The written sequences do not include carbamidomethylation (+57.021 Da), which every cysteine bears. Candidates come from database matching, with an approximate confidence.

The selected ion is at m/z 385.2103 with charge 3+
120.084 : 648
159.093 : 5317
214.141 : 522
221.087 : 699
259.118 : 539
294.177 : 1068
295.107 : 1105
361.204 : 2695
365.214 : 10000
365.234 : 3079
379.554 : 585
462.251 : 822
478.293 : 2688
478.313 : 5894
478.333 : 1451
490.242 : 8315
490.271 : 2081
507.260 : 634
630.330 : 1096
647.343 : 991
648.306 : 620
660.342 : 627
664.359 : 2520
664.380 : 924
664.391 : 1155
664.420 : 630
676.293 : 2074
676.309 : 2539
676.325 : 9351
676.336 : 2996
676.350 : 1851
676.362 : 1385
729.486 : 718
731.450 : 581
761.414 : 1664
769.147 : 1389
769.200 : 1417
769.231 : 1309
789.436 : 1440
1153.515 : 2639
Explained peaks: {"294.177": "y2 +FK", "365.214": "y3 +A", "478.293": "y4 +I", "664.380": "y5 +W", "361.204": "b3 +RGF", "490.242": "b4 +E", "676.325": "b5 +W", "647.343": "y5-NH3", "159.093": "imm. W"}
Peptide matches:
1. RGFEWIAFK (very strong, 99%)
Monoisotopic mass: 1152.6080 Da | Bond coverage: 5 of 8 | Neutral mass: 1152.609 Da | Stretches of unproven order: R1-F3, F8-K9

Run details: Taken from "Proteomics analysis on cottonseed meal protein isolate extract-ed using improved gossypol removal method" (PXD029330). Sample: Gossypium hirsutum. Alkaline protein extraction and acid precipitation, then 0.34 M phosphoric acid in 95% ethanol gossypol removal. Filter-based trypsin digestion. Nano-LC C18, 75 min gradient, TripleTOF 6600 data-dependent acquisition, top 30 precursors. Sample details: material: cottonseed meal protein isolate; treatment: gossypol removal (phosphoric acid in ethanol). The protease used was trypsin. Instrument | TripleTOF 6600.